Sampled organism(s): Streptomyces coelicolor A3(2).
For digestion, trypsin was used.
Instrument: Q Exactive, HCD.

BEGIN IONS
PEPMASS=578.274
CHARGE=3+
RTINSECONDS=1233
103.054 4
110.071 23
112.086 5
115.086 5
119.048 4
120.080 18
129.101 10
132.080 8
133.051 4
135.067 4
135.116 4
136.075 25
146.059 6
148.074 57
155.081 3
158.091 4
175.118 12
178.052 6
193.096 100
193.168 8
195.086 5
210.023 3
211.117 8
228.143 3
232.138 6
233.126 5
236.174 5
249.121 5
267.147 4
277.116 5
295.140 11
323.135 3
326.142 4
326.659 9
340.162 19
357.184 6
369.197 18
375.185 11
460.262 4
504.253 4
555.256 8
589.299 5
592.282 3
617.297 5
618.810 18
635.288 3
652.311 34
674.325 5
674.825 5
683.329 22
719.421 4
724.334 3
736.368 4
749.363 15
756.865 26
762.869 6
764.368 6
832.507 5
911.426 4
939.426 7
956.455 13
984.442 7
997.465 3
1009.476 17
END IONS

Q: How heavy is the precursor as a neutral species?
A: By the relation M = (m/z − 1.00728) × 3, M is 1731.800 Da.

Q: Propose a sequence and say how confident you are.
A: {"[+57.0215]-YFEARPYPPGEHGR": 0.90}

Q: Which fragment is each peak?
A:
110.07 imm. H
112.09 imm. R-17
120.08 imm. F
136.08 imm. Y
155.08 int. PG
158.09 y1-17
175.12 y1
193.10 a1
195.09 int. HG
228.14 int. AR
232.14 y2
249.12 int. FE-28
277.12 int. FE
326.66 y6^2
340.16 a2
357.18 int. EAR
369.20 y3
375.19 y7^2
504.25 int. FEAR
555.26 y5
618.81 y11^2
635.29 y6-17
652.31 y6
674.33 y12-18^2
674.83 y12-18^2 iso1
683.33 y12^2
724.33 b5
749.36 y7
756.87 y13^2
956.46 a7
984.44 b7
1009.48 y9

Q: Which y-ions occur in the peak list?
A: y1, y2, y3, y5, y6, y7, y9, y11, y12 and y13.

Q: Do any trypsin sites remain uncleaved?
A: No site was missed.